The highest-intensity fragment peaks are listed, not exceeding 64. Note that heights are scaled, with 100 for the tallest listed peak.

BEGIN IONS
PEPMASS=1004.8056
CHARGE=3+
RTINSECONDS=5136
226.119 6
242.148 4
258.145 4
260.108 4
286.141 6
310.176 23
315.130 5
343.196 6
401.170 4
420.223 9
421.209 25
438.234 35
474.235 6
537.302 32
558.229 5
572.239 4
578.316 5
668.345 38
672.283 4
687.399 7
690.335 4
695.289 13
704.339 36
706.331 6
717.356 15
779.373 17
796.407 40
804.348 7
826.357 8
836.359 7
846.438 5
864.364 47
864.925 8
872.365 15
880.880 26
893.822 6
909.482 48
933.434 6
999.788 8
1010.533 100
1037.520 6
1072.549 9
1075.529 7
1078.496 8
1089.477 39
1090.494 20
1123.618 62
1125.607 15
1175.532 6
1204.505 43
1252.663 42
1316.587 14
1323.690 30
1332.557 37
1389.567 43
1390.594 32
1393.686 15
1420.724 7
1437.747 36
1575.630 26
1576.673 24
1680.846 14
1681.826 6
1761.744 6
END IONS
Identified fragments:
310.176 y2 +YK
438.234 y3 +Q
537.302 y4 +V
668.345 y5 +M
796.407 y6 +Q
909.482 y7 +L
1010.533 y8 +T
1123.618 y9 +I
1252.663 y10 +E
1323.690 y11 +A
1437.747 y12 +N
1680.846 y14 +GW
286.141 b2 +[Carbamyl]-EI
401.170 b3 +D
704.339 b5 +FR
864.364 b6 +C[Carbamidomethyl]
1089.477 b8 +PQ
1204.505 b9 +D
1332.557 b10 +Q
1389.567 b11 +G
695.289 b11 2+
880.880 b14 2+ +WNA
420.223 y3-H2O
421.209 y3-NH3
779.373 y6-NH3
1420.724 y12-NH3
836.359 b13-H2O 2+
872.365 b14-NH3 2+
258.145 a2
226.119 int(PQ)
242.148 int(LQ)
260.108 int(QM)
315.130 int(NAE)
343.196 int(TLQ)
474.235 int(TLQM)
Putative peptide: [Carbamyl]-EIDFRC[Carbamidomethyl]PQDQGWNAEITLQMVQYK (prob. 0.99)
Calculated monoisotopic mass: 3011.3906 Da
Precursor error: +1.5 ppm
Backbone bonds with an ion: 19 of 23
Order not shown by the fragments: E1-I2, F4-R5, P7-Q8, Y23-K24

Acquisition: The sample analysed here came from Homo sapiens. Sample conditions: strain: U2OS; treatment: hydroxyurea; time: 24 h; extract: His10-SUMO-2 conjugate purification (denaturing). Proteins were subjected to digestion with trypsin. Tandem mass spectra were obtained by HCD.